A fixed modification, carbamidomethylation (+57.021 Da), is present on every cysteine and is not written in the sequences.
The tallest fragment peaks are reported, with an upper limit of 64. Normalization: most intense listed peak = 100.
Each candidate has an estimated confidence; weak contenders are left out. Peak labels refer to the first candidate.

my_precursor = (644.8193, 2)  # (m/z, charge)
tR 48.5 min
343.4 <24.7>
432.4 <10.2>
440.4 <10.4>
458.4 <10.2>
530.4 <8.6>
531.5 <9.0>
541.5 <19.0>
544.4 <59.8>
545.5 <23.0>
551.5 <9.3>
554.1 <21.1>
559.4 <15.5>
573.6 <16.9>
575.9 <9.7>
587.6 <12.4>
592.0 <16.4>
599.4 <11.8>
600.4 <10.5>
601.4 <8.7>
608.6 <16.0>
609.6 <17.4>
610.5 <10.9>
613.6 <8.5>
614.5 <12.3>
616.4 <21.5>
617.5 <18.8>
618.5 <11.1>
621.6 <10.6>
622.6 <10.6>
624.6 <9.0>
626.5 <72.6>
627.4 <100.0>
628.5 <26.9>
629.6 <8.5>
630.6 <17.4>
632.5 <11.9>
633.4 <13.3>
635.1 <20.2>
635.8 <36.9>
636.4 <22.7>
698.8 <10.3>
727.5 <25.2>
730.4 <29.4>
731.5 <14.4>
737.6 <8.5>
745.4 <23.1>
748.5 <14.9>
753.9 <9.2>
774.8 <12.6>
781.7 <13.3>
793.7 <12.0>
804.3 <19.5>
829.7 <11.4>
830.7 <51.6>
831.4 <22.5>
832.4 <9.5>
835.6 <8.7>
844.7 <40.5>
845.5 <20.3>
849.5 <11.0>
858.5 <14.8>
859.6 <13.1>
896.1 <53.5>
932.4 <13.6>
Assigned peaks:
* 544.4 = y4
* 730.4 = y5 +W
* 932.4 = y7 +TT
* 458.4 = b5
* 559.4 = b6 +T
* 745.4 = b7 +W
* 727.5 = b7-H2O
* 635.8 = precursor-H2O^2
* 545.5 = y4 M+1
* 731.5 = y5 M+1
Leading candidate: GIDATTWPNWK (prob. 99%)
PTMs: none
Explained intensity: 20%
Cleavages seen: 4 of 10
Protein match: Vegetative cell wall protein gp1 (GP1, Q9FPQ6)
Organism: Chlamydomonas reinhardtii
Observed mass: 1287.624 Da
Termini: one end was not made by the enzyme

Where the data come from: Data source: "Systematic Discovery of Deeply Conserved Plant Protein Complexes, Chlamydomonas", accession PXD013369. Sample source (organism): Chlamydomonas reinhardtii. Sample details: run type: fraction series; material: whole cells; fraction: 50. The digest was prepared with trypsin. How were the ions fragmented? By CID. Low-resolution MS/MS; allow 0.5 m/z on fragment masses.